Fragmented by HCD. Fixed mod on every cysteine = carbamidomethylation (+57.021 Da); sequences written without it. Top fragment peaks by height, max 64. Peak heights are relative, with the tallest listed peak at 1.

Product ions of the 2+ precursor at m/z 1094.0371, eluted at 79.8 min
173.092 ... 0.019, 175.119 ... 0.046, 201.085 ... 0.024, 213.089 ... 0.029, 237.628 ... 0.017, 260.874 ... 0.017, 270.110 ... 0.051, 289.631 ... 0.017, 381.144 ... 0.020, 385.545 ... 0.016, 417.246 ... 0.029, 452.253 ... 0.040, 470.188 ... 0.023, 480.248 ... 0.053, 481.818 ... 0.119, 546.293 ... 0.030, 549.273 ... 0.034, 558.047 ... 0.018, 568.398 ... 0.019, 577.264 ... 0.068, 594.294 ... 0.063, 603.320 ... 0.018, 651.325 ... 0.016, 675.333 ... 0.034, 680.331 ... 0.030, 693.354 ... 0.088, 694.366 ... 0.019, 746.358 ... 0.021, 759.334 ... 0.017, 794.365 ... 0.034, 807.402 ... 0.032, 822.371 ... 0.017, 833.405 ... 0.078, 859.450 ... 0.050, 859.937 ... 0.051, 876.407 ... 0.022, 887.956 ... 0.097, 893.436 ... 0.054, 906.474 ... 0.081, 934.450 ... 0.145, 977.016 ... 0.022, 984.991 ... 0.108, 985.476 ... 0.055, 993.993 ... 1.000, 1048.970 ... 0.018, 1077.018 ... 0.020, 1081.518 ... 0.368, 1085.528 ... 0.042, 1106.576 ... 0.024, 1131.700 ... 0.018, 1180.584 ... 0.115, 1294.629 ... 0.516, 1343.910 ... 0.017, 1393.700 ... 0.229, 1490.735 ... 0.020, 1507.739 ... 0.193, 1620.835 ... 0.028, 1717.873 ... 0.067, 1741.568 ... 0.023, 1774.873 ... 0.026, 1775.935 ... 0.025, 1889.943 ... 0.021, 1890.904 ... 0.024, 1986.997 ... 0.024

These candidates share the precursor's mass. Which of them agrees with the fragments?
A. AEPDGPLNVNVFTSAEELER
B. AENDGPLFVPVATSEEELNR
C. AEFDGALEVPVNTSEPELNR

Candidate A.

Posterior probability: 99%
Peak assignments: {"173.092": "a_2", "175.119": "y_1", "201.085": "b_2", "213.089": "internal PD", "270.110": "internal PDG", "417.246": "y_3", "470.188": "b_5", "480.248": "internal PDGPL", "546.293": "y_4", "594.294": "internal PDGPLN", "675.333": "y_5", "680.331": "b_7", "746.358": "y_6", "794.365": "b_8", "833.405": "y_7", "859.450": "y_15++", "876.407": "b_9-NH3", "887.956": "y_16++", "893.436": "b_9", "934.450": "y_8", "984.991": "y_18-H2O++", "985.476": "y_18-NH3++", "993.993": "y_18++", "1081.518": "y_9", "1085.528": "precursor-NH3++", "1180.584": "y_10", "1294.629": "y_11", "1393.700": "y_12", "1490.735": "y_13-NH3", "1507.739": "y_13", "1620.835": "y_14", "1717.873": "y_15", "1774.873": "y_16", "1889.943": "y_17", "1986.997": "y_18"}